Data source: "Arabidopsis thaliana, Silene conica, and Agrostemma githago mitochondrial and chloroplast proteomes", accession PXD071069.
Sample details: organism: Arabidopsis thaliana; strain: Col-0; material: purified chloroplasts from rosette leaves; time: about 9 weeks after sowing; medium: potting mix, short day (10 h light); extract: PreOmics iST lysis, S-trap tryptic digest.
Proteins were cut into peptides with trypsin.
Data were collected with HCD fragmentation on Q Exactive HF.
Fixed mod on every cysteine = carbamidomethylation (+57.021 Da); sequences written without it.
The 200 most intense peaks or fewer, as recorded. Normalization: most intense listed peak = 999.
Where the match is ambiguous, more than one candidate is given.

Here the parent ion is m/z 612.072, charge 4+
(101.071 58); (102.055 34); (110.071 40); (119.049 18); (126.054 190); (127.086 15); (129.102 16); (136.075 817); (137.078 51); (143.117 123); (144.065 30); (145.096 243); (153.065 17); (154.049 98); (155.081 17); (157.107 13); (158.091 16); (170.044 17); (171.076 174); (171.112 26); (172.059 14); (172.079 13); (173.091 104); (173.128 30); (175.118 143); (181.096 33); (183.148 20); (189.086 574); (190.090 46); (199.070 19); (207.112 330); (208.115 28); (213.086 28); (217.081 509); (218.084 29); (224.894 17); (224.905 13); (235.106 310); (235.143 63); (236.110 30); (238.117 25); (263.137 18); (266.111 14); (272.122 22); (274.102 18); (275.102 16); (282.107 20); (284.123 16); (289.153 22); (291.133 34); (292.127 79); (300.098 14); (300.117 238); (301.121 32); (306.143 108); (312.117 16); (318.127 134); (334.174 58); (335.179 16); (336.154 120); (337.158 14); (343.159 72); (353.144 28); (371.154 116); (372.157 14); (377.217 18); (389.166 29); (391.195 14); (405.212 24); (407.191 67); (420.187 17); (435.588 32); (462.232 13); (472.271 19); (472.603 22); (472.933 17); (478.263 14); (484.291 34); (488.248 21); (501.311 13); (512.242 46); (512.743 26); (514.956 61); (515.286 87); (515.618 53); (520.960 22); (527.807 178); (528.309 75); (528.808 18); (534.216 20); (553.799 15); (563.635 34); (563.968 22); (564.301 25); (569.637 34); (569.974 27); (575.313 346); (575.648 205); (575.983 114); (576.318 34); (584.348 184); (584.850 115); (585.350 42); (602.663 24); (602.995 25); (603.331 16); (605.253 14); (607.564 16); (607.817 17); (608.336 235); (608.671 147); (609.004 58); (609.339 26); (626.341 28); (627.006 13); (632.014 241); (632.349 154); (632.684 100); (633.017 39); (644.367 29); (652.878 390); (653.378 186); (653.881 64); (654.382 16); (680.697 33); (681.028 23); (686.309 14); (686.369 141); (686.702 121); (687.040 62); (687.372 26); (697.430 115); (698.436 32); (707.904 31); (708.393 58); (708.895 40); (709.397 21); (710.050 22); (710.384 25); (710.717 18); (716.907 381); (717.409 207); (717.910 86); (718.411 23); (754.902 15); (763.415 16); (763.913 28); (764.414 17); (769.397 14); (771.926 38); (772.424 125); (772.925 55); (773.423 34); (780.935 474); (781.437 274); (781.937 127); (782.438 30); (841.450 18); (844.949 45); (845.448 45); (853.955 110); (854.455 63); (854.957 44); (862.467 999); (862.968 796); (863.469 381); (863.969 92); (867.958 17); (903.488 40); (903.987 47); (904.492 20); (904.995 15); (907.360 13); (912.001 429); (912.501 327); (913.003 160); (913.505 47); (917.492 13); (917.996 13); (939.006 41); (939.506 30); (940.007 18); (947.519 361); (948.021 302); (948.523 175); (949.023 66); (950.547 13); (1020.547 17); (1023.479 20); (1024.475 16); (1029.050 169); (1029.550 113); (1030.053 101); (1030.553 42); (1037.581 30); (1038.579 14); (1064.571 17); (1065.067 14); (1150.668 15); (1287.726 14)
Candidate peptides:
1. SETAYAVYQQHLSNRPVNVLR (near certain)
Modifications: none
Cleavages seen: 15 of 20
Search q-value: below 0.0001
Precursor neutral mass: 2444.259 Da
Residues whose order the peaks leave open: S1-E2, N14-R15, P16-V17, N18-L20
Assignments:
101.071	immonium Q
102.055	immonium E
110.071	immonium H
136.075	immonium Y
137.078	immonium Y iso1
143.117	int AV-CO
145.096	int TA-CO
155.081	int TA-H2O
157.107	y(1)-H2O
158.091	y(1)-NH3
171.112	int AV
173.091	int TA
175.118	y(1)
189.086	a(2)
190.090	a(2) iso1
199.070	b(2)-H2O
207.112	int AY-CO
208.115	int AY-CO iso1
217.081	b(2)
218.084	b(2) iso1
235.106	int AY
235.143	int VY-CO
236.110	int AY iso1
263.137	int VY
292.127	int YQ
300.117	b(3)-H2O
301.121	b(3)-H2O iso1
306.143	int AYA
318.127	b(3)
334.174	int YAV
335.179	int YAV iso1
336.154	int TAY
337.158	int TAY iso1
371.154	b(4)-H2O
372.157	b(4)-H2O iso1
389.166	b(4)
391.195	int VYQ
405.212	int AYAV
407.191	int TAYA
420.187	int YQQ
435.588	y(11)+++
462.232	int AVYQ
484.291	y(8)++
501.311	y(4)
520.960	y(13)+++
527.807	y(9)++
528.309	y(9)++ iso1
528.808	y(9)++ iso2
534.216	b(5)-H2O
575.313	y(14)+++
575.648	y(14)+++ iso1
575.983	y(14)+++ iso2
576.318	y(14)+++ iso3
584.348	y(10)++
584.850	y(10)++ iso1
585.350	y(10)++ iso2
605.253	b(6)-H2O
607.564	prec-H2O++++
607.817	prec-NH3++++
608.336	y(15)+++
608.671	y(15)+++ iso1
609.004	y(15)+++ iso2
609.339	y(15)+++ iso3
632.014	y(16)+++
632.349	y(16)+++ iso1
632.684	y(16)+++ iso2
633.017	y(16)+++ iso3
644.367	y(11)-NH3++
652.878	y(11)++
653.378	y(11)++ iso1
653.881	y(11)++ iso2
654.382	y(11)++ iso3
686.369	y(17)+++
686.702	y(17)+++ iso1
687.040	y(17)+++ iso2
687.372	y(17)+++ iso3
697.430	y(6)
698.436	y(6) iso1
707.904	y(12)-H2O++
708.393	y(12)-NH3++
708.895	y(12)-NH3++ iso1
709.397	y(12)-NH3++ iso2
710.050	y(18)+++
710.384	y(18)+++ iso1
710.717	y(18)+++ iso2
716.907	y(12)++
717.409	y(12)++ iso1
717.910	y(12)++ iso2
718.411	y(12)++ iso3
771.926	y(13)-H2O++
772.424	y(13)-NH3++
772.925	y(13)-NH3++ iso1
773.423	y(13)-NH3++ iso2
780.935	y(13)++
781.437	y(13)++ iso1
781.937	y(13)++ iso2
782.438	y(13)++ iso3
853.955	y(14)-NH3++
854.455	y(14)-NH3++ iso1
854.957	y(14)-NH3++ iso2
862.467	y(14)++
862.968	y(14)++ iso1
863.469	y(14)++ iso2
863.969	y(14)++ iso3
903.488	y(15)-NH3++
903.987	y(15)-NH3++ iso1
904.492	y(15)-NH3++ iso2
904.995	y(15)-NH3++ iso3
912.001	y(15)++
912.501	y(15)++ iso1
913.003	y(15)++ iso2
913.505	y(15)++ iso3
939.006	y(16)-NH3++
939.506	y(16)-NH3++ iso1
940.007	y(16)-NH3++ iso2
947.519	y(16)++
948.021	y(16)++ iso1
948.523	y(16)++ iso2
949.023	y(16)++ iso3
950.547	y(8)-NH3
1020.547	y(17)-NH3++
1029.050	y(17)++
1029.550	y(17)++ iso1
1030.053	y(17)++ iso2
1030.553	y(17)++ iso3
1037.581	y(9)-NH3
1038.579	y(9)-NH3 iso1
1064.571	y(18)++
1065.067	y(18)++ iso1
1150.668	y(10)-NH3
1287.726	y(11)-NH3